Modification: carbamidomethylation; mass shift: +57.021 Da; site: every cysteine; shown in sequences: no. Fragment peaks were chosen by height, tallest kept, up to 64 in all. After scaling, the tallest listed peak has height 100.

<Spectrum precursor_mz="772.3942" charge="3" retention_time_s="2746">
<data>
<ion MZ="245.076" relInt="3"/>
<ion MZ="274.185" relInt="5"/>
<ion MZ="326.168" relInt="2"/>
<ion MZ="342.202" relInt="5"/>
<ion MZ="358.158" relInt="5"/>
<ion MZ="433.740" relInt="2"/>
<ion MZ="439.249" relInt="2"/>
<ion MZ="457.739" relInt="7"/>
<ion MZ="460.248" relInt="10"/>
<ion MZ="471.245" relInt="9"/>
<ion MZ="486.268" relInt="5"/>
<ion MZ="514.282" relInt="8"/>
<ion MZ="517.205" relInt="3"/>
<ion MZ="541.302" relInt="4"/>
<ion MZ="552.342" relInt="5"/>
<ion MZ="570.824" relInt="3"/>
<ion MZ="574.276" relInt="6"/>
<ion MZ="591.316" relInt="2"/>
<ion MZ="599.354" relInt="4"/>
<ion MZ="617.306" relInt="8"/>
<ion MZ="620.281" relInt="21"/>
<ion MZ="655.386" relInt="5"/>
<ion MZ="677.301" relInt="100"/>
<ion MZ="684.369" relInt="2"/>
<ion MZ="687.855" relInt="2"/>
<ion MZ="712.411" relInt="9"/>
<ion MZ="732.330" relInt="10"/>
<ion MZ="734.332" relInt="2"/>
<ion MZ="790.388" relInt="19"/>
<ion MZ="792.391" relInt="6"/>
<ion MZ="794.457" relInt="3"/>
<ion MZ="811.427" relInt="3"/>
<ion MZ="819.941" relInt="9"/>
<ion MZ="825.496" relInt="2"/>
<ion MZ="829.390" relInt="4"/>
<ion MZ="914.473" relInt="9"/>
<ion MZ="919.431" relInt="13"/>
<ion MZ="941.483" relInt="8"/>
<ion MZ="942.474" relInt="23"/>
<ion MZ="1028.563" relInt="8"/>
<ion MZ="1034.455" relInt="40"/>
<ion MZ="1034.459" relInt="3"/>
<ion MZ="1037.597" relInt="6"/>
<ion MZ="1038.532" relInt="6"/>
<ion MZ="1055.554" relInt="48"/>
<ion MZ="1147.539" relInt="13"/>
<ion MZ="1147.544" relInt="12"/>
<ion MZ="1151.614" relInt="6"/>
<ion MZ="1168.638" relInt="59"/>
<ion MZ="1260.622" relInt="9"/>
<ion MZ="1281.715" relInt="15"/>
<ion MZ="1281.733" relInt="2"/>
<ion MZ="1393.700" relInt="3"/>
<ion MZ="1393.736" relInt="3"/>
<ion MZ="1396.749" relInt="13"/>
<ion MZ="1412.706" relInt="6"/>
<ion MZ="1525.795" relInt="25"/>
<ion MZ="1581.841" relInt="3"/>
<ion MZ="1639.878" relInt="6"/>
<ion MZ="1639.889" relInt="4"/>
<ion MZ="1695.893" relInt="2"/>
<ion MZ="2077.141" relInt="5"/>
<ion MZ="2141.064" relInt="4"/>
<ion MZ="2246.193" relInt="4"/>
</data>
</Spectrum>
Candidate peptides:
1. SKGNVMDPLILIDELGCDAVR: confident, 99%
Modifications: only the fixed ones
Mass error: -2.3 ppm
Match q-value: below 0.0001
Protein: Valine--tRNA ligase (valS, Q9A8N3)
Protein's organism: Caulobacter vibrioides
Precursor neutral mass: 2314.161 Da
Ions assigned: 245.076 internal-DE | 274.185 y2 | 326.168 internal-DPL | 342.202 internal-LID | 358.158 b7-NH3(2+) | 460.248 y4 | 471.245 internal-LIDE | 486.268 b5 | 574.276 y10(2+) | 617.306 b6 | 620.281 y5 | 677.301 y6 | 732.330 b7 | 790.388 y7 | 811.427 b15-NH3(2+) | 819.941 b15(2+) | 829.390 b8 | 914.473 a9 | 919.431 y8 | 942.474 b9 | 1034.459 y9 | 1038.532 b10-NH3 | 1055.554 b10 | 1147.539 y10 | 1151.614 b11-NH3 | 1168.638 b11 | 1260.622 y11 | 1281.715 b12 | 1396.749 b13 | 1525.795 b14 | 1695.893 b16 | 2141.064 b20

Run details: Species sampled: Caulobacter vibrioides NA1000. The sample: strain: NA1000; material: whole cells. Cleavage enzyme: trypsin. For these measurements the instrument was timsTOF Pro.